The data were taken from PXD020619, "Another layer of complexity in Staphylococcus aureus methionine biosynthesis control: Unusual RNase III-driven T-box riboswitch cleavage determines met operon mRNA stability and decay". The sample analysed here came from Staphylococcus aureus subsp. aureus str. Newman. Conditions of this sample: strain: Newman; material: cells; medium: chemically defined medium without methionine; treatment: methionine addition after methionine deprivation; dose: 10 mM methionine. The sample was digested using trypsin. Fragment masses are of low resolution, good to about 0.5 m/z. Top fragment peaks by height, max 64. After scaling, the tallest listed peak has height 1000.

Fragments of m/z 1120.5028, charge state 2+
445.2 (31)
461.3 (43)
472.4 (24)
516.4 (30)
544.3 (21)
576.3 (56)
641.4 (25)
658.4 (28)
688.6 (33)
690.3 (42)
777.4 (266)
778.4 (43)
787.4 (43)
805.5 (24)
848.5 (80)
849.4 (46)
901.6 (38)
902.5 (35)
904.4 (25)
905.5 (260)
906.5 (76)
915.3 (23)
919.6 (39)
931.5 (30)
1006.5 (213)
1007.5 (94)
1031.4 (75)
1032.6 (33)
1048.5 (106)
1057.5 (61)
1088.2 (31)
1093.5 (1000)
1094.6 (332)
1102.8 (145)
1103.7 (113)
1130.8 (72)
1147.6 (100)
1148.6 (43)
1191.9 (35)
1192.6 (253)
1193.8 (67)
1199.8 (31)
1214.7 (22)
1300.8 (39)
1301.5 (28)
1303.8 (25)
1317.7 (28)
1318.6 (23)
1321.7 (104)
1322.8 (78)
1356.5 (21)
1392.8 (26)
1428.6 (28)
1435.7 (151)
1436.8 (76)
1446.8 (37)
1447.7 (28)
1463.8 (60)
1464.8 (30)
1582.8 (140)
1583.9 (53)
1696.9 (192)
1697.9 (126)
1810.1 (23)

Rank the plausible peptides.
1. VSEDINFNEVSTGASNDFER(+10.01), 0.99

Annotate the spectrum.
461.3  y(3)
516.4  a(5)
544.3  b(5)
576.3  y(4)
641.4  b(6)-NH3
658.4  b(6)
690.3  y(5)
777.4  y(6)
778.4  y(6) iso1
787.4  b(7)-H2O
805.5  b(7)
848.5  y(7)
849.4  y(7) iso1
905.5  y(8)
906.5  y(8) iso1
919.6  b(8)
1006.5  y(9)
1007.5  y(9) iso1
1031.4  b(9)-NH3
1032.6  b(9)-NH3 iso1
1048.5  b(9)
1093.5  y(10)
1094.6  y(10) iso1
1147.6  b(10)
1148.6  b(10) iso1
1192.6  y(11)
1193.8  y(11) iso1
1303.8  y(12)-H2O
1317.7  b(12)-H2O
1321.7  y(12)
1322.8  y(12) iso1
1392.8  b(13)
1435.7  y(13)
1436.8  y(13) iso1
1446.8  b(14)-NH3
1447.7  b(14)-NH3 iso1
1463.8  b(14)
1464.8  b(14) iso1
1582.8  y(14)
1583.9  y(14) iso1
1696.9  y(15)
1697.9  y(15) iso1

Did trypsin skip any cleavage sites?
No missed sites.

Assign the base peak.
mz=1093.5; ion=y(10); description=the last 10 residues (STGASNDFER), charge 1+

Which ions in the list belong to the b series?
b5, b6, b7, b8, b9, b10, b13 and b14.

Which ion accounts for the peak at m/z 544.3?
The annotation at m/z 544.3 is b(5), which stands for the first 5 residues (VSEDI), charge 1+.